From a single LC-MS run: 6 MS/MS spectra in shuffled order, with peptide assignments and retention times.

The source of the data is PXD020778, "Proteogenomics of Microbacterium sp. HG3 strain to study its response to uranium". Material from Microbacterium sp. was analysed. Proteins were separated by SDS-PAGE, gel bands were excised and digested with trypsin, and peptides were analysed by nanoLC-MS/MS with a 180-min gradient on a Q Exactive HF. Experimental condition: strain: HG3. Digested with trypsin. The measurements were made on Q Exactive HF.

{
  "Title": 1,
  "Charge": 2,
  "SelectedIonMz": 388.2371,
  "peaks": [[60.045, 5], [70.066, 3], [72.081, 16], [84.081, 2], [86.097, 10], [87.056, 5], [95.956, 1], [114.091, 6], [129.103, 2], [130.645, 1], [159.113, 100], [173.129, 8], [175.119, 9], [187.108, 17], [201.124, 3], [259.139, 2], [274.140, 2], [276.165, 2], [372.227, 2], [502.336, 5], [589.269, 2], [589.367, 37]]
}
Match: SVSLLTR (prob. 98%)
Matched peaks:
* 175.119 = y1+ +R
* 276.165 = y2+ +T
* 502.336 = y4+ +LL
* 589.367 = y5+ +S
* 187.108 = b2+ +SV
* 274.140 = b3+ +S
* 259.139 = y2-NH3+
* 372.227 = y3-NH3+
* 60.045 = a1+
* 159.113 = a2+
* 173.129 = int. SL-CO
* 201.124 = int. SL
* 72.081 = Imm-V
* 86.097 = Imm-L/I
Recorded at 32.7 min

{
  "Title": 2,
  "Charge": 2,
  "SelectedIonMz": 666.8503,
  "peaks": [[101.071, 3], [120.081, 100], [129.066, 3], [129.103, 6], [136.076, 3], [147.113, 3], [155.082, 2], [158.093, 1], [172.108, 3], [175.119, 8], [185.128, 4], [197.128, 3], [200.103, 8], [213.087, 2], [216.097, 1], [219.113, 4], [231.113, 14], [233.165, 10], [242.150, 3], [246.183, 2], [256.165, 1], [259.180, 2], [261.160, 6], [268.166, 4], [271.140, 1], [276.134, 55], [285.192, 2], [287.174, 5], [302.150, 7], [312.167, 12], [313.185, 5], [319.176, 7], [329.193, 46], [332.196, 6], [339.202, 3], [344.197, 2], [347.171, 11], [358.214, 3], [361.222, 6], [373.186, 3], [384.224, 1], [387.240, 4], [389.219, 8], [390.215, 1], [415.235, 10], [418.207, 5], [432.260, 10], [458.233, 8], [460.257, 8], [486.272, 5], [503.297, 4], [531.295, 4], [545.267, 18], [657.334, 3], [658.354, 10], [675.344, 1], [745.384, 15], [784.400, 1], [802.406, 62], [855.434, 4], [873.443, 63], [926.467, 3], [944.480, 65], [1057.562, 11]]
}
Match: GAFLAAGSLSEPGR (prob. 99%)
Matched peaks:
* 175.119 = y1+ +R
* 329.193 = y3+ +PG
* 458.233 = y4+ +E
* 545.267 = y5+ +S
* 658.354 = y6+ +L
* 745.384 = y7+ +S
* 802.406 = y8+ +G
* 873.443 = y9+ +A
* 944.480 = y10+ +A
* 1057.562 = y11+ +L
* 129.066 = b2+ +GA
* 276.134 = b3+ +F
* 389.219 = b4+ +L
* 460.257 = b5+ +A
* 531.295 = b6+ +A
* 675.344 = b8+ +GS
* 158.093 = y1-NH3+
* 312.167 = y3-NH3+
* 784.400 = y8-H2O+
* 855.434 = y9-H2O+
* 926.467 = y10-H2O+
* 657.334 = b8-H2O+
* 101.071 = a2+
* 361.222 = a4+
* 432.260 = a5+
* 503.297 = a6+
* 155.082 = int. PG
* 185.128 = int. LA
* 200.103 = int. AAG
* 216.097 = int. AGS
* 219.113 = int. AF
* 233.165 = int. FL-CO
* 256.165 = int. LAA
* 261.160 = int. FL
* 313.185 = int. LAAG
* 332.196 = int. AFL
* 120.081 = Imm-F
Recorded at 54.8 min

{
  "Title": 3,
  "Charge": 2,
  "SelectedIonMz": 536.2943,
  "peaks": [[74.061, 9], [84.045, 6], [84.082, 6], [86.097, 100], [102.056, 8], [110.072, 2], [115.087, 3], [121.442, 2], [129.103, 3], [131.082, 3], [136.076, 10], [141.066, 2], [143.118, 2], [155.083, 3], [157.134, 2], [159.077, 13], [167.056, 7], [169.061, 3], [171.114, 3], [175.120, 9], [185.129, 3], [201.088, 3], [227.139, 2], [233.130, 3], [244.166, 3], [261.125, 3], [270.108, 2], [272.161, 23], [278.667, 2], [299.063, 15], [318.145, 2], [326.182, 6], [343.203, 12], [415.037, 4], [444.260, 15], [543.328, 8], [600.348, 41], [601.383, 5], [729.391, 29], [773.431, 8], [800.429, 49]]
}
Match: TGIAEGVTPAR (prob. 99%)
Matched peaks:
* 175.120 = y1+ +R
* 444.260 = y4+ +TPA
* 543.328 = y5+ +V
* 600.348 = y6+ +G
* 800.429 = y8+ +AE
* 159.077 = b2+ +TG
* 272.161 = b3+ +I
* 343.203 = b4+ +A
* 729.391 = b8+
* 326.182 = y3-NH3+
* 141.066 = b2-H2O+
* 74.061 = a1+
* 131.082 = a2+
* 244.166 = a3+
* 143.118 = int. GI-CO
* 157.134 = int. IA-CO
* 171.114 = int. GI
* 185.129 = int. IA
* 201.088 = int. AE
* 84.045 = Imm-E-H2O
* 86.097 = Imm-L/I
* 102.056 = Imm-E
Recorded at 22.0 min

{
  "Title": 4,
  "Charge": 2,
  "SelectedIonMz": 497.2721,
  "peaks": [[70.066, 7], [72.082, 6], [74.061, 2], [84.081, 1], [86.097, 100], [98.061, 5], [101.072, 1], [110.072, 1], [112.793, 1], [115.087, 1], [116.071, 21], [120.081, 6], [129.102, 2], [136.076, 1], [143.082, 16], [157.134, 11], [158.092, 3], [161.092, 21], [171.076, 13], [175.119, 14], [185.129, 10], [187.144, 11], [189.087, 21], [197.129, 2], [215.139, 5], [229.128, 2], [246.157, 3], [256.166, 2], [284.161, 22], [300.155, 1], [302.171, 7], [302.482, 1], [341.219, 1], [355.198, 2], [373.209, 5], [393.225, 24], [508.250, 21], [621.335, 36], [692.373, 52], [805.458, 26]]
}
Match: STLALDFAR (prob. 99%)
Matched peaks:
* 175.119 = y1+ +R
* 246.157 = y2+ +A
* 393.225 = y3+ +F
* 508.250 = y4+ +D
* 621.335 = y5+ +L
* 692.373 = y6+ +A
* 805.458 = y7+ +L
* 189.087 = b2+ +ST
* 302.171 = b3+ +L
* 373.209 = b4+ +A
* 158.092 = y1-NH3+
* 229.128 = y2-NH3+
* 171.076 = b2-H2O+
* 284.161 = b3-H2O+
* 355.198 = b4-H2O+
* 161.092 = a2+
* 157.134 = int. LA-CO
* 185.129 = int. LA
* 187.144 = int. TL-CO
* 197.129 = int. TL-H2O
* 215.139 = int. TL
* 300.155 = int. ALD
* 74.061 = Imm-T
* 86.097 = Imm-L/I
* 120.081 = Imm-F
Recorded at 59.8 min

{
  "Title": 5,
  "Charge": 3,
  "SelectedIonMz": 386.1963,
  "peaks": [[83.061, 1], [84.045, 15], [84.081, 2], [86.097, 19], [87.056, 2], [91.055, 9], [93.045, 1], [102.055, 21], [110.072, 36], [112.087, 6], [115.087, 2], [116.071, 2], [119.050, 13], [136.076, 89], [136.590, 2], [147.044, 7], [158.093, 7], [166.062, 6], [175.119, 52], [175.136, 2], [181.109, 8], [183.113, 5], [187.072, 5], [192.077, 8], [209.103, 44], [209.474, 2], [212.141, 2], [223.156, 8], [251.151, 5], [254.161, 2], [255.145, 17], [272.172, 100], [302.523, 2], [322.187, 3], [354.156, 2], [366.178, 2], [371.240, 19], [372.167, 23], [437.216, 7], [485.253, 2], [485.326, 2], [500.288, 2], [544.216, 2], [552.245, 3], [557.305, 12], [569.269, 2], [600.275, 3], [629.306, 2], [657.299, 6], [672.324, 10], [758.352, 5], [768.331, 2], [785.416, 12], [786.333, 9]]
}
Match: YAHIDGEVPR (prob. 99%)
Matched peaks:
* 175.119 = y1+ +R
* 272.172 = y2+ +P
* 136.590 = y2++
* 371.240 = y3+ +V
* 500.288 = y4+ +E
* 557.305 = y5+ +G
* 785.416 = y7+ +ID
* 372.167 = b3+ +YAH
* 485.253 = b4+ +I
* 600.275 = b5+ +D
* 657.299 = b6+ +G
* 158.093 = y1-NH3+
* 254.161 = y2-H2O+
* 255.145 = y2-NH3+
* 354.156 = b3-H2O+
* 768.331 = b7-H2O+
* 629.306 = a6+
* 181.109 = int. AH-CO
* 187.072 = int. GE
* 209.103 = int. AH
* 223.156 = int. HI-CO
* 251.151 = int. HI
* 322.187 = int. AHI
* 366.178 = int. HID
* 437.216 = int. AHID
* 84.045 = Imm-E-H2O
* 86.097 = Imm-L/I
* 102.055 = Imm-E
* 110.072 = Imm-H
* 112.087 = Imm-R-NH3
* 136.076 = Imm-Y
Recorded at 19.4 min

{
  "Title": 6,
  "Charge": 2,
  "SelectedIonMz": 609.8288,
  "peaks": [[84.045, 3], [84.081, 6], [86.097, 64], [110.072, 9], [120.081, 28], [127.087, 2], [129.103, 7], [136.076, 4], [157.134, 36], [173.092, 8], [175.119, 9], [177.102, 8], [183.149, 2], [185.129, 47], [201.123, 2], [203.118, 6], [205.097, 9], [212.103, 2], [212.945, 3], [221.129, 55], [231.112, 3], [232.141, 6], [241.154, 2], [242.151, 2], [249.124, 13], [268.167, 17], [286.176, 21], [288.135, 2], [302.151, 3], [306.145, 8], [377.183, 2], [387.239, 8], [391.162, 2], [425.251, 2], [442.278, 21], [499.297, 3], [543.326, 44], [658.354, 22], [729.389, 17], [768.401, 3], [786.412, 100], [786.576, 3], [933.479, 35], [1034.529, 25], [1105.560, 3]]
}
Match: LATFGADTPLGR (prob. 99%)
Matched peaks:
* 175.119 = y1+ +R
* 232.141 = y2+ +G
* 442.278 = y4+ +PL
* 543.326 = y5+ +T
* 658.354 = y6+ +D
* 729.389 = y7+ +A
* 786.412 = y8+ +G
* 933.479 = y9+ +F
* 1034.529 = y10+ +T
* 1105.560 = y11+ +A
* 185.129 = b2+ +LA
* 286.176 = b3+ +T
* 425.251 = y4-NH3+
* 768.401 = y8-H2O+
* 268.167 = b3-H2O+
* 157.134 = a2+
* 173.092 = int. AT
* 177.102 = int. FG-CO
* 205.097 = int. FG
* 221.129 = int. TF-CO
* 231.112 = int. TF-H2O
* 249.124 = int. TF
* 288.135 = int. TFG-H2O
* 306.145 = int. TFG
* 377.183 = int. ATFG
* 391.162 = int. FGAD
* 86.097 = Imm-L/I
* 120.081 = Imm-F
Recorded at 56.0 min